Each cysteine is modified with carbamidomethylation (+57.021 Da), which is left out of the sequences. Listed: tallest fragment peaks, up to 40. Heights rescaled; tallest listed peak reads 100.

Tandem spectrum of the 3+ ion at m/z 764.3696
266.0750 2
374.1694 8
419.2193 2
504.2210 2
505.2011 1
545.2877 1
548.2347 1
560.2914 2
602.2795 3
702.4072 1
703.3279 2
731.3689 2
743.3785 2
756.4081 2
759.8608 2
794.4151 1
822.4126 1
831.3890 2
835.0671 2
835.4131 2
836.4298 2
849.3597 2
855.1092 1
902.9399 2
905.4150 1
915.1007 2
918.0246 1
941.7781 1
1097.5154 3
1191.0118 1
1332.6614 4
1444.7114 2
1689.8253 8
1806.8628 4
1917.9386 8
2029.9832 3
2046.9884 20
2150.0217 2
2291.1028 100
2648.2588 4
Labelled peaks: precursor = 2291.1028, y17 = 2046.9884, y16 = 1917.9386, y14 = 1689.8253, b3 = 374.1694, y11 = 1332.6614, y18^2 = 1097.5154, b5 = 602.2795, y17-17 = 2029.9832, y6 = 836.4298, y15^2 = 902.9399, b7 = 831.3890, b6 = 703.3279
Possible sequences:
1) PFELDTQQGPQVDKEQFER (very high)
Formula: C100H151N27O35
Calculated monoisotopic mass: 2290.0866 Da
Intensity explained: 77%
Protein: Aldehyde dehydrogenase X, mitochondrial (ALDH1B1, P30837)
Protein's organism: Homo sapiens
Observed mass: 2290.087 Da
Termini: one end was not made by the enzyme
Residues whose order the peaks leave open: G9-D13, K14-R19

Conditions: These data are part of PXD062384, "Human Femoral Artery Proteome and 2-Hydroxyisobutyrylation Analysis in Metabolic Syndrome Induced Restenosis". Species: Homo sapiens. Digested with trypsin. MS used: timsTOF Pro. Fragments with a clear isotope pattern were recalculated as singly charged ions.